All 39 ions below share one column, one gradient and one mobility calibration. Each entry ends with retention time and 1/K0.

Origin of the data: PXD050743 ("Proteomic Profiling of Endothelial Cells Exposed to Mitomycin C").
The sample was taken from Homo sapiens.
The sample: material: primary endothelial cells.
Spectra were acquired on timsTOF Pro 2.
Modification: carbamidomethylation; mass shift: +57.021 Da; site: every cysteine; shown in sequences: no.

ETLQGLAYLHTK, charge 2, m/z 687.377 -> 1/K0 1.031, RT 28.6 min
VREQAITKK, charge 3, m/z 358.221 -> 1/K0 0.661, RT 5.5 min
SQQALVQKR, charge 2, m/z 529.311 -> 1/K0 0.875, RT 6.6 min
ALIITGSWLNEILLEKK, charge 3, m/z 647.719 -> 1/K0 0.894, RT 60.4 min
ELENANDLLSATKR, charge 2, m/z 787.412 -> 1/K0 1.042, RT 25.6 min
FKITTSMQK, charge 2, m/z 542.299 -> 1/K0 0.880, RT 15.7 min
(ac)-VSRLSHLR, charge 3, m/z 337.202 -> 1/K0 0.693, RT 16.5 min
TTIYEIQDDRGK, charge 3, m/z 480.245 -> 1/K0 0.755, RT 15.2 min
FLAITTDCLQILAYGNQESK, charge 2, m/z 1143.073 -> 1/K0 1.243, RT 56.7 min
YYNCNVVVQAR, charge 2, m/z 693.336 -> 1/K0 0.955, RT 17.2 min
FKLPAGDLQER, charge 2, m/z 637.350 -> 1/K0 0.957, RT 24.9 min
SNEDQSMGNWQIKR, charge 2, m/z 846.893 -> 1/K0 1.040, RT 17.9 min
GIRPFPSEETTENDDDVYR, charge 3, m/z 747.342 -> 1/K0 0.884, RT 24.0 min
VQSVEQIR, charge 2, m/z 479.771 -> 1/K0 0.825, RT 11.1 min
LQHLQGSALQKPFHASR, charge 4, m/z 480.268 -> 1/K0 0.820, RT 14.5 min
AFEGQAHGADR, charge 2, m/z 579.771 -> 1/K0 0.884, RT 6.4 min
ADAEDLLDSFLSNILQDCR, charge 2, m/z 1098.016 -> 1/K0 1.222, RT 64.2 min
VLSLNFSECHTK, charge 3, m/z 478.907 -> 1/K0 0.783, RT 26.3 min
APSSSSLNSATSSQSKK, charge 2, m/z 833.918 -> 1/K0 1.113, RT 7.1 min
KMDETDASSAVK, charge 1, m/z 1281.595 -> 1/K0 1.546, RT 7.8 min
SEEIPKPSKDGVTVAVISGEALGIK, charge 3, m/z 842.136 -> 1/K0 1.068, RT 43.1 min
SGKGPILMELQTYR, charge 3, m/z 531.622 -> 1/K0 0.810, RT 34.6 min
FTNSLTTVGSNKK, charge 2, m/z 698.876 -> 1/K0 1.020, RT 13.2 min
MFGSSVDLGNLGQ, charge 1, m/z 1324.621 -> 1/K0 1.544, RT 45.4 min
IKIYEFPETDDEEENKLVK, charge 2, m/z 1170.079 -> 1/K0 1.236, RT 32.9 min
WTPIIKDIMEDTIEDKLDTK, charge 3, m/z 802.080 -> 1/K0 1.014, RT 56.3 min
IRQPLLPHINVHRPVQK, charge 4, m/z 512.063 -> 1/K0 0.841, RT 20.8 min
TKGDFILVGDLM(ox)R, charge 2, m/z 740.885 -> 1/K0 1.019, RT 37.4 min
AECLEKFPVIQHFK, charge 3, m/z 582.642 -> 1/K0 0.851, RT 31.8 min
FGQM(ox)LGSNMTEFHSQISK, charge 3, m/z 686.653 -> 1/K0 0.908, RT 28.7 min
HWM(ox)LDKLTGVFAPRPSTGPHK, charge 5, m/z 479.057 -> 1/K0 0.792, RT 35.5 min
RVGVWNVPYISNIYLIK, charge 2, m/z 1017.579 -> 1/K0 1.207, RT 57.8 min
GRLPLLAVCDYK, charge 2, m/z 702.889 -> 1/K0 0.998, RT 35.5 min
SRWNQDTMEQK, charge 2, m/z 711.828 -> 1/K0 0.978, RT 9.2 min
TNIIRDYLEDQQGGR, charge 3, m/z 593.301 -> 1/K0 0.814, RT 29.8 min
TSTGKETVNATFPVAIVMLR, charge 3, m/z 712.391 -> 1/K0 1.000, RT 54.5 min
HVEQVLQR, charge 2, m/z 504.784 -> 1/K0 0.852, RT 9.0 min
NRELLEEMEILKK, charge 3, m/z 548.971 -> 1/K0 0.810, RT 34.2 min
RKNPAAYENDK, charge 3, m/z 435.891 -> 1/K0 0.759, RT 5.6 min